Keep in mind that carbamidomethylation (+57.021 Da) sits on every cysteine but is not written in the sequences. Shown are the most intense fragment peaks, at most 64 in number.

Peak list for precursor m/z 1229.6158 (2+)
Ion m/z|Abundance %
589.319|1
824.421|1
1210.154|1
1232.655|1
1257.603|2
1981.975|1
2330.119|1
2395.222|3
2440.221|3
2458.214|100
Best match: LTDFLSFYTLPSTVM(+15.99)HHPAHK
Confidence: 60%
Alternatives: none
Interpreted peaks: {"589.319": "y5", "824.421": "b7", "1257.603": "y11", "1981.975": "y17", "2458.214": "p"}

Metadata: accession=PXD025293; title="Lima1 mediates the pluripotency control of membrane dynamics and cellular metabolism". The sample comes from Mus musculus. The sample: treatment: proximity-dependent biotinylation of Lima1 interactors; extract: anti-biotin antibody enrichment of biotinylated peptides. The protease used was trypsin. The instrument was timsTOF Pro. Processing: isotope clusters collapsed and converted to charge 1; other peaks left as measured.